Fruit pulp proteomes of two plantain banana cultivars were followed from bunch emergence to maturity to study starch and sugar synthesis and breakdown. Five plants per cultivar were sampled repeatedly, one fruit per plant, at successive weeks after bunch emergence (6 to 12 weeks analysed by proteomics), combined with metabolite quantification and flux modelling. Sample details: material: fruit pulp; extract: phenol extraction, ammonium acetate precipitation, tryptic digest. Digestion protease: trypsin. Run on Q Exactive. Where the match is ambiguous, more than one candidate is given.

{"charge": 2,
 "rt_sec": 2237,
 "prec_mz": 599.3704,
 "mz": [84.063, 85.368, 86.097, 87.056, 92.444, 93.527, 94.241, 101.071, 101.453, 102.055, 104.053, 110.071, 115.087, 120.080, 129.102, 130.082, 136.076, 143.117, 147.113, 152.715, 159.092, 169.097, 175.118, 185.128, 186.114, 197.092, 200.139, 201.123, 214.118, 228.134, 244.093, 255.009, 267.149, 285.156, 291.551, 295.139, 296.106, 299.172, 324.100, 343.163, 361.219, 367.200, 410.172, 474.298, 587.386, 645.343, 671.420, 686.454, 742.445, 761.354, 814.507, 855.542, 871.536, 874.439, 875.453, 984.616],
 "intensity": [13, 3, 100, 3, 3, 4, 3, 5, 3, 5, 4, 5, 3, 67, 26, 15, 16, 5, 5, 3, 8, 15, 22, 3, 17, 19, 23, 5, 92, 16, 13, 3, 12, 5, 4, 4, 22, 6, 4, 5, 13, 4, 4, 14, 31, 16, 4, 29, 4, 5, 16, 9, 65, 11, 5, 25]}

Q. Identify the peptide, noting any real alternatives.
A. VNIGQVLLSVR, probability 0.99

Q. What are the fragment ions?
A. 175.118 [y1]; 361.219 [y3]; 474.298 [y4]; 587.386 [y5]; 686.454 [y6]; 814.507 [y7]; 871.536 [y8]; 984.616 [y9]; 214.118 [b2]; 197.092 [b2-NH3]; 367.200 [b4-NH3]; 200.139 [internal NI-CO]; 201.123 [internal LS]; 228.134 [internal NI]; 285.156 [internal NIG]; 299.172 [internal IGQ]; 86.097 [Imm-L/I]; 87.056 [Imm-N]; 101.071 [Imm-Q]
Looks chimeric with: DAGVIAGLNVLR/2 at m/z 599.35, with 244.093 [b3]; 343.163 [b4]; 671.420 [y6]; 855.542 [y8]